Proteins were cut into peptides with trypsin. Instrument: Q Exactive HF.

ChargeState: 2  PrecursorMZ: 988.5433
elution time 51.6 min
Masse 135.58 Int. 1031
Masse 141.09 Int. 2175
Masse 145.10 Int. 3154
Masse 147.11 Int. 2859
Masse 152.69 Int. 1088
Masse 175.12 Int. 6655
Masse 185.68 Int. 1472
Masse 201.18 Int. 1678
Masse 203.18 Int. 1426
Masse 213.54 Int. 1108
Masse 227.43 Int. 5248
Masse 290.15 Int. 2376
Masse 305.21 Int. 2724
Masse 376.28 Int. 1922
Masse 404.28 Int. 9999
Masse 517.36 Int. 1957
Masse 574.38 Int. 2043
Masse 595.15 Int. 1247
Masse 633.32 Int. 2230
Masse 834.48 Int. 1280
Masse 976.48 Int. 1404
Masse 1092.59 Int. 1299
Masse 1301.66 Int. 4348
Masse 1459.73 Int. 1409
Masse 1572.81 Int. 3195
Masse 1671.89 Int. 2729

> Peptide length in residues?
It contains 15 residues.

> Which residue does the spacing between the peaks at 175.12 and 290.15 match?
Peak-to-peak difference 115.03; matches aspartate (D), residue mass 115.03.

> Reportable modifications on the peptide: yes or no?
Yes, this peptide carries an iTRAQ 8-plex tag on the N-terminus.

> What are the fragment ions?
y1 +R at 175.12, y2 +D at 290.15, y5 +LTE at 633.32, y8 +TIE at 976.48, y11 +PVE at 1301.66, y13 +GT at 1459.73, y14 +L at 1572.81, b1 +[iTRAQ8plex]-V at 404.28, b2 +L at 517.36, b3 +G at 574.38, a1 at 376.28

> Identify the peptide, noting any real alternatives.
[iTRAQ8plex]-VLGTPVETIELTEDR, probability 99%

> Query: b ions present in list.
b1, b2 and b3.

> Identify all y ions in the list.
y1, y2, y5, y8, y11, y13 and y14.

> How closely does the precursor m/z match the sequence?
The calculated m/z equals 988.5463; accordingly, the error equals -3.0 ppm.